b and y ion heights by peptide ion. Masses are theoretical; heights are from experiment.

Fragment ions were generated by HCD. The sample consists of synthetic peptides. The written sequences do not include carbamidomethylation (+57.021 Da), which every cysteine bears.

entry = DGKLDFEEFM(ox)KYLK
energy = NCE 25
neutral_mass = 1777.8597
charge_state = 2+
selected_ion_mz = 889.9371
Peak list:
260.197  20 "y2"
301.151  20 "b3"
414.235  40 "b4"
423.260  20 "y3"
529.262  40 "b5"
816.884  40 "b13++"
832.424  100 "y13++"
//

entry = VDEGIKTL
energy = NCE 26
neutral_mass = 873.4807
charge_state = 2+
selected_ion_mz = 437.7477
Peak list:
132.102  10 "y1"
215.103  75 "b2"
233.150  9 "y2"
344.145  8 "b3"
361.245  34 "y3"
388.213  2 "y7++"
401.167  4 "b4"
474.329  7 "y4"
514.251  4 "b5"
531.350  40 "y5"
660.393  71 "y6"
743.393  10 "b7"
775.420  100 "y7"
//

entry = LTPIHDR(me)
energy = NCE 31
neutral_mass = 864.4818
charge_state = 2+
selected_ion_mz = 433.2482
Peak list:
189.135  25 "y1"
215.139  16 "b2"
277.656  9 "y4++"
304.162  9 "y2"
326.182  100 "y5++"
376.706  11 "y6++"
441.220  83 "y3"
554.305  32 "y4"
651.357  97 "y5"
752.405  3 "y6"
//

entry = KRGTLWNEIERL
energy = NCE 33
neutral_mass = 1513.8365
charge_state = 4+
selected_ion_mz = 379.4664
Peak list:
132.102  9 "y1"
265.668  1 "y4++"
278.682  6 "b5++"
285.203  1 "b2"
288.203  16 "y2"
371.722  7 "b6++"
417.246  100 "y3"
428.743  18 "b7++"
443.272  2 "b4"
493.264  13 "b8++"
530.330  26 "y4"
556.357  9 "b5"
659.372  3 "y5"
742.436  3 "b6"
856.479  2 "b7"
//

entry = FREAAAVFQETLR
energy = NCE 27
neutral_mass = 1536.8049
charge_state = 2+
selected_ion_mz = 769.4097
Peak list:
175.119  69 "y1"
304.177  35 "b2"
389.251  81 "y3"
433.219  14 "b3"
625.812  14 "b11++"
646.331  31 "b6"
682.354  9 "b12++"
745.399  52 "b7"
793.420  62 "y6"
892.489  65 "y7"
963.526  38 "y8"
1034.563  43 "y9"
1105.600  48 "y10"
1149.569  47 "b10"
1234.643  100 "y11"
1250.616  39 "b11"
1363.700  44 "b12"
//

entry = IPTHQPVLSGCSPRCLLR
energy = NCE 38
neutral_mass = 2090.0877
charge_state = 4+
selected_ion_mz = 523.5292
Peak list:
175.119  26 "y1"
211.144  2 "b2"
288.203  3 "y2"
289.158  6 "b5++"
337.685  3 "b6++"
401.287  2 "y3"
407.739  4 "y6++"
449.251  3 "b4"
451.255  3 "y7++"
531.271  2 "y8++"
559.781  13 "y9++"
561.318  5 "y4"
577.309  13 "b5"
603.298  53 "y10++"
659.840  68 "y11++"
709.374  13 "y12++"
757.900  100 "y13++"
773.430  3 "b7"
821.929  16 "y14++"
890.459  2 "y15++"
//

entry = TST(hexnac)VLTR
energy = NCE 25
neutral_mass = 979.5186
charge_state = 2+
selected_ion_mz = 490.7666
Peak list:
175.119  39 "y1"
189.087  100 "b2"
276.167  38 "y2"
488.319  89 "y4"
//

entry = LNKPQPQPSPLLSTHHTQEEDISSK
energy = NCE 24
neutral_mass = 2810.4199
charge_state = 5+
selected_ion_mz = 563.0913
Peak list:
147.113  2 "y1"
228.134  9 "b2"
234.145  2 "y2"
291.174  2 "b5++"
321.177  4 "y3"
339.700  6 "b6++"
356.229  2 "b3"
403.730  28 "b7++"
434.261  7 "y4"
495.772  12 "b9++"
500.230  6 "y13+++"
518.743  1 "y9++"
537.925  6 "y14+++"
544.298  5 "b10++"
549.288  5 "y5"
581.341  16 "b5"
587.273  3 "y10++"
600.840  13 "b11++"
607.971  46 "y16+++"
636.981  5 "y17+++"
655.802  7 "y11++"
669.332  100 "y18+++"
678.330  5 "y6"
678.393  2 "b6"
706.326  11 "y12++"
744.369  13 "y20+++"
749.842  47 "y13++"
793.396  1 "b21+++"
806.384  32 "y14++"
806.452  2 "b7"
807.373  17 "y7"
819.407  4 "y22+++"
862.926  5 "y15++"
911.453  41 "y16++"
954.969  4 "y17++"
1003.495  14 "y18++"
1036.479  2 "y9"
1173.538  2 "y10"
//

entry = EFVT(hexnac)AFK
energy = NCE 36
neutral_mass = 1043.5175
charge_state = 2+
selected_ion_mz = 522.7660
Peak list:
147.113  32 "y1"
277.118  57 "b2"
294.181  100 "y2"
365.218  69 "y3"
376.187  20 "b3"
768.414  1 "y5"
//

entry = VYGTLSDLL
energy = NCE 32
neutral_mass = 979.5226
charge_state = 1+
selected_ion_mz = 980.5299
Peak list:
245.186  21 "y2"
263.139  100 "b2"
320.160  53 "b3"
421.208  64 "b4"
447.245  5 "y4"
534.292  15 "b5"
621.324  8 "b6"
736.351  27 "b7"
849.435  6 "b8"
//